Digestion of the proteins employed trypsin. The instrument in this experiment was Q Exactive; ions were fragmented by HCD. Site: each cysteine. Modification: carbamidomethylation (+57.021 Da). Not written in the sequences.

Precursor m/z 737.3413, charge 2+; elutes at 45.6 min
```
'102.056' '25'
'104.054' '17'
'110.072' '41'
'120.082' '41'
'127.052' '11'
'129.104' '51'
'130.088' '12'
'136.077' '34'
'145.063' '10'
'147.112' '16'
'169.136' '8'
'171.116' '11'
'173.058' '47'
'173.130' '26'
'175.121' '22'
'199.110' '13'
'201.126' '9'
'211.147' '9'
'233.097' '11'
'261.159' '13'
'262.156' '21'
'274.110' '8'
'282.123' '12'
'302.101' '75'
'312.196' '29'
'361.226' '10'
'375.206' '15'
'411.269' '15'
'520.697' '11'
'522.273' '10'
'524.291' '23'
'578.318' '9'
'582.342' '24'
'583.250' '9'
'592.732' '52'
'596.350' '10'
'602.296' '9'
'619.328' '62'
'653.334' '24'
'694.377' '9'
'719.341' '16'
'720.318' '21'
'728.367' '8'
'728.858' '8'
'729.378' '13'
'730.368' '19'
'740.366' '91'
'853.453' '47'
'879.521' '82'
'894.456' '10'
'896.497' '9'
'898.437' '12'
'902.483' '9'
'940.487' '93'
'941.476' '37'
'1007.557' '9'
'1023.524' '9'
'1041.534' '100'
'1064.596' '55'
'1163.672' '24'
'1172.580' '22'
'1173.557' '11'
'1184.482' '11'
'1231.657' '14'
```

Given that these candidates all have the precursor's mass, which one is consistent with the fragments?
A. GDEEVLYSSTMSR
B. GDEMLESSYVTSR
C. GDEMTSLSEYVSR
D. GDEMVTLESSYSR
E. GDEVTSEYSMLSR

The answer is C, GDEMTSLSEYVSR.

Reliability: 99%
Marked peaks:
- 1041.534: y9+
- 940.487: y8+
- 740.366: y6+
- 302.101: b3+
- 173.058: b2+
- 853.453: y7+
- 136.077: imm(Y)
- 173.130: int(SL-CO)
- 102.056: imm(E)
- 653.334: y5+
- 524.291: y4+
- 1172.580: y10+
- 175.121: y1+
- 262.156: y2+
- 104.054: imm(M)
- 233.097: int(MT)
- 145.063: a2+
- 361.226: y3+
- 1023.524: y9-H2O+
- 201.126: int(SL)
- 274.110: a3+